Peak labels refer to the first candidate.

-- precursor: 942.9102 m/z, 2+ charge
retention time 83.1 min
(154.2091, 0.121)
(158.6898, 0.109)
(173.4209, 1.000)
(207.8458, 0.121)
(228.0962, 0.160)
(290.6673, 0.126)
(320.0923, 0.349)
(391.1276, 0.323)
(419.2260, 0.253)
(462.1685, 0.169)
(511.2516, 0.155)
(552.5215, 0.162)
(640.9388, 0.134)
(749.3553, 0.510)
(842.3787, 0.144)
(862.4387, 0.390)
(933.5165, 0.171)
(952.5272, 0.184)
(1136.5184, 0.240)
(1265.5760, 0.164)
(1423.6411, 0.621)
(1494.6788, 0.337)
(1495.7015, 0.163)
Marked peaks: 419.2260 y(4), 749.3553 y(7), 862.4387 y(8), 1136.5184 y(10), 1265.5760 y(11), 1423.6411 y(13), 1494.6788 y(14), 320.0923 b(3), 391.1276 b(4), 462.1685 b(5)
ID: SC(cm)AAAGTEC(cm)LISGWGNTK
Estimated confidence: 90%
Mods: carboxymethylation on C2 and carboxymethylation on C9; Cleavages seen: 8 of 17; Species: Sus scrofa; Order not shown by the fragments: S1-A3, G6-T7, C9-L10, S12-W14, G15-K18

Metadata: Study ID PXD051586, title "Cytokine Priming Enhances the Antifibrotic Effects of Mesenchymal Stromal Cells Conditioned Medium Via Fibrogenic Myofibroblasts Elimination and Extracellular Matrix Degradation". Biological source: Homo sapiens. Recorded for this sample: strain: adipose-derived mesenchymal stromal cells; material: conditioned medium; treatment: none (resting); extract: proteins retained on 3 kDa filter. Digestion: trypsin. The mass spectrometer used for acquisition was Orbitrap Fusion.